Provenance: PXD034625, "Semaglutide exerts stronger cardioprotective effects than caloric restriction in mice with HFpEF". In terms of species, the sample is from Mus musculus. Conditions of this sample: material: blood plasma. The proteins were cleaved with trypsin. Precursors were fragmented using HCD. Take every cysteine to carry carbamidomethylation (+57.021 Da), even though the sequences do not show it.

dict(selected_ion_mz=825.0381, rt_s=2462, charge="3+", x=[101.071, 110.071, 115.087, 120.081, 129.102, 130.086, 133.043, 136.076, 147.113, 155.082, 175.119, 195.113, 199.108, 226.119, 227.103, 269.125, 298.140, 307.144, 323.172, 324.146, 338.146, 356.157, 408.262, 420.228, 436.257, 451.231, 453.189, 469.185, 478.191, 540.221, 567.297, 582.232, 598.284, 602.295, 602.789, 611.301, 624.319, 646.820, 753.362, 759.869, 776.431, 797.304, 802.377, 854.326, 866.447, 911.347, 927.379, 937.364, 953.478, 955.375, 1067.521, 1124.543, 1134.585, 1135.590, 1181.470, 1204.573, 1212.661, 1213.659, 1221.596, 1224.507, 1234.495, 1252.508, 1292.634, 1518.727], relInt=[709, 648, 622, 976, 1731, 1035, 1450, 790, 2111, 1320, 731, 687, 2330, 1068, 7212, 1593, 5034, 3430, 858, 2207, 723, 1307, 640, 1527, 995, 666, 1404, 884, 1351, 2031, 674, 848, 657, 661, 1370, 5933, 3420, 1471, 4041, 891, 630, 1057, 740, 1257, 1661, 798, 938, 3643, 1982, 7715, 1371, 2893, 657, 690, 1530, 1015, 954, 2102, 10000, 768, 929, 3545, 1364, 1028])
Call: WHESPCGTPEAPGNSIEGFLCK, 0.98
Mods: only the fixed ones | Calculated mass: 2472.0838 Da | Error: +3.5 ppm | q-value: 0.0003 | Source protein: Complement component C1q receptor (Cd93, O89103) | Protein positions: 159-180 | Precursor neutral mass: 2472.092 Da | Order not fixed by the main ion series: W1-H2, P5-C6, P9-E10
Identified fragments:
110.071,immonium H
120.081,immonium F
129.102,y1-H2O
130.086,y1-NH3
133.043,immonium C(cam)
147.113,y1
155.082,PG internal
199.108,TP internal
226.119,APG internal
227.103,PE internal
269.125,PGN internal
298.140,PEA internal
307.144,y2
324.146,b2
356.157,PGNS internal
420.228,y3
453.189,b3
469.185,b8-H2O 2+
478.191,b8 2+
540.221,b4
567.297,y4
582.232,b10-H2O 2+
598.284,PGNSIE internal
602.295,y11-H2O 2+
602.789,y11-NH3 2+
611.301,y11 2+
624.319,y5
646.820,y12 2+
753.362,y6
759.869,y14 2+
797.304,b6
854.326,b7
866.447,y7
927.379,a8
937.364,b8-H2O
953.478,y8
955.375,b8
1067.521,y9
1124.543,y10
1181.470,b10
1204.573,y11-NH3
1221.596,y11
1224.507,a11
1234.495,b11-H2O
1252.508,b11
1292.634,y12
1518.727,y14